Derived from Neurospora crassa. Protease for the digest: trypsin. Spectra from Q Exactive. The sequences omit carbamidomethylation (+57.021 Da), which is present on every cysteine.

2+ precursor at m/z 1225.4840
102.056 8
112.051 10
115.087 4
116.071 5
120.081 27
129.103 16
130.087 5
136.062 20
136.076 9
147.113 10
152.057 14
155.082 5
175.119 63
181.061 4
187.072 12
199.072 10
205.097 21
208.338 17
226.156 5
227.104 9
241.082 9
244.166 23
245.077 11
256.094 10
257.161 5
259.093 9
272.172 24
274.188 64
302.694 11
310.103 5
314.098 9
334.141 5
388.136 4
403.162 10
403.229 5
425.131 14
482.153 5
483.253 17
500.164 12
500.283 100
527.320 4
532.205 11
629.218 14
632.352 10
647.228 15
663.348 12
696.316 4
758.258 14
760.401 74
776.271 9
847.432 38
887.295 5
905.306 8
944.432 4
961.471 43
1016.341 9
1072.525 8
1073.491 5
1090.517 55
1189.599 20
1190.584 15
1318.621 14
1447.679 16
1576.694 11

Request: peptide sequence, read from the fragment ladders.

At charge 2+, a precursor m/z of 1225.4840 gives a neutral mass of 2448.953 Da.

y ladder, starting at 19.018 for water plus a proton, read from the C-terminus:
y1 175.119: +156.101 = R
y2 274.188: +99.069 = V
y3 403.229: +129.041 = E
y4 500.283: +97.054 = P
y5 663.348: +163.065 = Y
y6 760.401: +97.053 = P
y7 847.432: +87.031 = S
y8 961.471: +114.039 = N
y9 1090.517: +129.046 = E
y10 1189.599: +99.082 = V
y12 1447.679: +258.080 = a gap consistent with E + E
Final y -> MH+: 1002.28 = residues not identified by this step

b ladder from the N-terminus, baseline proton = 1.007:
b2 205.097: +204.090 = a gap that may be F + G (this step gives no order)
b3 334.141: +129.044 = E

Given the precursor mass, the b ion at 334.141 and the y ion at 1447.679 break bonds that are 669.15 apart: residues not identified by this step

What the steps support is {204.090}E{669.15}{258.080}VENSPYPEVR; they leave the rest open.

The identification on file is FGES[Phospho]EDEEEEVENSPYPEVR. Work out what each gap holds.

FG weighs 204.090, for the gap of 204.090.
S[Phospho]EDEE weighs 669.153, for the gap of 669.15.
EE weighs 258.085, for the gap of 258.080.
Total: 2448.948 Da calculated, 2448.953 Da from the precursor.

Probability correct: 99%
Fragment annotation: imm E 102.056, imm F 120.081, imm Y 136.076, y1 175.119, int(GE) 187.072, b2 205.097, int(PE) 227.104, int(EE-H2O) 241.082, int(ED) 245.077, y2-NH3 257.161, int(EE) 259.093, y2 274.188, b3 334.141, int(EEE) 388.136, b4-H3PO4 403.162, y3 403.229, y4-NH3 483.253, y4 500.283, b5-H3PO4 532.205, b6-H3PO4 647.228, y5 663.348, y6 760.401, b7-H3PO4 776.271, y7 847.432, b8-H3PO4 905.306, y8 961.471, y9-NH3 1073.491, y9 1090.517, y10 1189.599, y11 1318.621, y12 1447.679, y13 1576.694